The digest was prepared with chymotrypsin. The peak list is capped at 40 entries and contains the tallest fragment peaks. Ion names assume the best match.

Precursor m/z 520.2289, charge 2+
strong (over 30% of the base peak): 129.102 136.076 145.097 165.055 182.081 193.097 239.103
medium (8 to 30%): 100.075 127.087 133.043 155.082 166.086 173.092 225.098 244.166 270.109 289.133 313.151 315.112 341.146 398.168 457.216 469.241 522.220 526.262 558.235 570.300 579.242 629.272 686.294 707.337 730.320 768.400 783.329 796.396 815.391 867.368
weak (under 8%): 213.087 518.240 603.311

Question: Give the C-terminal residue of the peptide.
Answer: Tyrosine, Y.

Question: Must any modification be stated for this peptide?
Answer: Yes, record carbamidomethylation on C3.

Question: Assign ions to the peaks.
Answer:
mz,ion
133.043,immonium C(cam)
136.076,immonium Y
145.097,a2
155.082,b2-H2O
173.092,b2
182.081,y1
213.087,internal PD
239.103,y2
270.109,internal GPD
289.133,internal C[Carbamidomethyl]K
315.112,b3-H2O
341.146,internal GPDA
518.240,b5
522.220,y5
579.242,y6
707.337,y7
730.320,b7
867.368,y8

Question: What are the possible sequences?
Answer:
1. ATC[Carbamidomethyl]KGPDAGY (high, 99%)